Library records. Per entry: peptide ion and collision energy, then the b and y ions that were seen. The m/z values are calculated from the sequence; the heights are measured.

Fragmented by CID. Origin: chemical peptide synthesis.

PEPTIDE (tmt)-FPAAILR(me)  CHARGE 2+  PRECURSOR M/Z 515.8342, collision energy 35
189.1346 Th, 22 "y1"
302.2187 Th, 1 "y2"
327.7185 Th, 1 "y6(2+)"
377.2386 Th, 59 "b1"
415.3027 Th, 1 "y3"
486.3398 Th, 2 "y4"
545.3285 Th, 3 "b3"
557.3770 Th, 1 "y5"
616.3656 Th, 18 "b4"
654.4297 Th, 100 "y6"
729.4497 Th, 43 "b5"
842.5338 Th, 44 "b6"

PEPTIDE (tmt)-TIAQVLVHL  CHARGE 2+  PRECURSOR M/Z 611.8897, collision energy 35
269.1608 Th, 36 "y2"
331.2179 Th, 1 "b1"
368.2292 Th, 8 "y3"
444.3019 Th, 2 "b2"
481.3133 Th, 3 "y4"
515.3391 Th, 3 "b3"
546.3423 Th, 84 "b8(2+)"
580.3817 Th, 1 "y5"
643.3976 Th, 13 "b4"
742.4661 Th, 29 "b5"
779.4774 Th, 1 "y7"
855.5501 Th, 45 "b6"
892.5615 Th, 1 "y8"
954.6185 Th, 100 "b7"

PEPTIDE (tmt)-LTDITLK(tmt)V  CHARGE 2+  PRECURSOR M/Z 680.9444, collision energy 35
343.2543 Th, 16 "b1"
444.3019 Th, 8 "b2"
475.3441 Th, 19 "y2"
559.3289 Th, 100 "b3"
588.4282 Th, 13 "y3"
622.4049 Th, 80 "b7(2+)"
672.4130 Th, 18 "b4"
689.4759 Th, 19 "y4"
773.4606 Th, 11 "b5"
802.5599 Th, 82 "y5"
886.5447 Th, 10 "b6"
917.5869 Th, 13 "y6"
1018.6346 Th, 35 "y7"

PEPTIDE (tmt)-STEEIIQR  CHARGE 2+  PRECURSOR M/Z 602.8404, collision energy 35
175.1190 Th, 11 "y1"
303.1775 Th, 6 "y2"
317.2022 Th, 11 "b1"
416.2616 Th, 7 "y3"
418.2499 Th, 6 "b2"
444.7429 Th, 1 "y7(2+)"
529.3456 Th, 69 "y4"
547.2925 Th, 41 "b3"
658.3882 Th, 41 "y5"
676.3351 Th, 100 "b4"
787.4308 Th, 9 "y6"
789.4192 Th, 99 "b5"
888.4785 Th, 27 "y7"
902.5032 Th, 69 "b6"
1030.5618 Th, 49 "b7"